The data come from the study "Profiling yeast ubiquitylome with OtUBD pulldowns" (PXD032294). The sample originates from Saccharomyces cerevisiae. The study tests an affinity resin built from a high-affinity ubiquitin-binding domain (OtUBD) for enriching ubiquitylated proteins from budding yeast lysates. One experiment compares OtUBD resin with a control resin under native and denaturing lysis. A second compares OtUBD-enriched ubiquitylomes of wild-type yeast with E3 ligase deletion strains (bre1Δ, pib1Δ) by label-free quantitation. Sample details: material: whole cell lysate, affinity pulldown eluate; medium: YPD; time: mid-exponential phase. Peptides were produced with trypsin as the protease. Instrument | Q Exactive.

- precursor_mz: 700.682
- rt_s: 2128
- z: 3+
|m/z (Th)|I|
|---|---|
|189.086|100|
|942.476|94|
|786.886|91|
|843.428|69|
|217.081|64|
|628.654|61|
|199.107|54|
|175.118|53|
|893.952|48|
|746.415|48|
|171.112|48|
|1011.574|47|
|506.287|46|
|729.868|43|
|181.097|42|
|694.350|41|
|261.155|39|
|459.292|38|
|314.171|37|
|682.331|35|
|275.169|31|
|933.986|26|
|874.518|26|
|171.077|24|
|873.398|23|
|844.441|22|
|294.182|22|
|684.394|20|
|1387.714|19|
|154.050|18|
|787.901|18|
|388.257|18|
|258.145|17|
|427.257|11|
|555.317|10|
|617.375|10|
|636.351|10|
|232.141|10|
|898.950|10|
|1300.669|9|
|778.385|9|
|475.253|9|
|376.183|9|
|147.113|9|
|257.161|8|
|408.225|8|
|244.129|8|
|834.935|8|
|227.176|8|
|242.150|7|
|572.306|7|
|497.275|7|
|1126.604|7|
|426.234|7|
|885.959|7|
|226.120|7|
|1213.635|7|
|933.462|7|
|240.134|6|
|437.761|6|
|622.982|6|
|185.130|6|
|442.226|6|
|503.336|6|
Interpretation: SEPTLNASSSDHKENSLKR, 99%
Modified residues: none
Elemental formula: C85H142N28O34
Theoretical neutral mass: 2099.0243 Da
Protein: Transcriptional activator of sulfur metabolism MET4 (MET4, P32389)
Residues: 528-546
Organism: Saccharomyces cerevisiae
Observed mass: 2099.024 Da
Order taken from the database: S1-E2, S16-K18
Identified fragments: PT-CO internal (171.112); y1 (175.118); PT-H2O internal (181.097); a2 (189.086); PT internal (199.107); b2 (217.081); KE-H2O internal (240.134); KE internal (258.145); PTLN internal (426.234); y7++ (437.761); y8-H2O++ (497.275); y4 (503.336); y8++ (506.287); y5 (617.375); y17+++ (628.654); y12++ (694.350); y13++ (729.868); y6 (746.415); y14-NH3++ (778.385); y14++ (786.886); y15-NH3++ (834.935); y15++ (843.428); y7 (874.518); y16++ (893.952); y17-H2O++ (933.462); y17-NH3++ (933.986); y17++ (942.476); y8 (1011.574); y9 (1126.604); y10 (1213.635); y11 (1300.669); y12 (1387.714)